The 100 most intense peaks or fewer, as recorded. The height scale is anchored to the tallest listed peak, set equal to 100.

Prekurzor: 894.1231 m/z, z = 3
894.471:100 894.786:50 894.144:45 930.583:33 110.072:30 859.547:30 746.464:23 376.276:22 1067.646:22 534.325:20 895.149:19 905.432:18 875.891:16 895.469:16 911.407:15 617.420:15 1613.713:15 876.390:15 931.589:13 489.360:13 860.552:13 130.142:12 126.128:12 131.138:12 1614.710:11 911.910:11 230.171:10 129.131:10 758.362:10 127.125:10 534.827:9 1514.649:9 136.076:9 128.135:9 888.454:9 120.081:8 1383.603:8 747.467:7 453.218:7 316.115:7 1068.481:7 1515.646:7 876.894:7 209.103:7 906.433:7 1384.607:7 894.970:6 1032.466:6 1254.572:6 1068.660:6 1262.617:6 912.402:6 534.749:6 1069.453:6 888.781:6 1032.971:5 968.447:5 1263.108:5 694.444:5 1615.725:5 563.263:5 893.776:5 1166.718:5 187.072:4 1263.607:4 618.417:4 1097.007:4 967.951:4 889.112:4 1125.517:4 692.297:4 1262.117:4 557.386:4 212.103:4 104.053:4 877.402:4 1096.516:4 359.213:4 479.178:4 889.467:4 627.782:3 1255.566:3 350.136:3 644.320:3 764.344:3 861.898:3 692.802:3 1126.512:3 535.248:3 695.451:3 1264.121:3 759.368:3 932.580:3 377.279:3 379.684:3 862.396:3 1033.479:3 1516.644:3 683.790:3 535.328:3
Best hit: (tmt)-EGGGNNFYGEEMVHALEQLK(tmt)
Reliability: near certain, 99%
Mods: a TMT 6/10/11-plex tag on the N-terminus and a TMT 6/10/11-plex tag on K20 | Elemental formula: C112[13C]8H184N28[15N]2O37S | Calculated mass: 2679.3368 Da | Precursor error: +4.0 ppm | Explained intensity: 63% | Backbone bonds with an ion: 16 of 19 | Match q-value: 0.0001 | From protein: Glutathione synthetase (Gss, P46413) | Location: 368-387 | Order not shown by the fragments: G2-N5
Annotation: {"104.053": "immonium M", "110.072": "immonium H", "120.081": "immonium F", "126.128": "reporter ion", "127.125": "reporter ion", "128.135": "reporter ion", "129.131": "reporter ion", "130.142": "reporter ion", "131.138": "reporter ion", "136.076": "immonium Y", "187.072": "internal GE", "209.103": "internal HA", "230.171": "cleaved tag", "316.115": "internal GEE", "350.136": "internal YGE", "359.213": "b1", "376.276": "y1", "377.279": "y1+i", "479.178": "internal YGEE", "489.360": "y2", "534.325": "y7^2", "534.827": "y7^2+i", "535.328": "y7^2+2i", "617.420": "y3", "644.320": "b5", "746.464": "y4", "747.467": "y4+i", "758.362": "b6", "759.368": "b6+i", "859.547": "y5", "860.552": "y5+i", "875.891": "b14^2", "876.390": "b14^2+i", "876.894": "b14^2+2i", "877.402": "b14^2+3i", "888.454": "y13^2", "905.432": "b7", "906.433": "b7+i", "911.407": "b15^2", "911.910": "b15^2+i", "930.583": "y6", "931.589": "y6+i", "967.951": "b16^2", "968.447": "b16^2+i", "1032.466": "b17^2", "1032.971": "b17^2+i", "1033.479": "b17^2+2i", "1067.646": "y7", "1068.481": "b8", "1096.516": "b18^2", "1125.517": "b9", "1126.512": "b9+i", "1166.718": "y8", "1254.572": "b10", "1255.566": "b10+i", "1383.603": "b11", "1384.607": "b11+i", "1514.649": "b12", "1515.646": "b12+i", "1516.644": "b12+2i", "1613.713": "b13", "1614.710": "b13+i", "1615.725": "b13+2i"}

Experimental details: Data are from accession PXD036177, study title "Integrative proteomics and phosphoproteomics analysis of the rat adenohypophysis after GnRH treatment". The sample comes from Rattus norvegicus. The peptides result from digestion with trypsin. Precursors were fragmented using HCD; instrument: Q Exactive HF.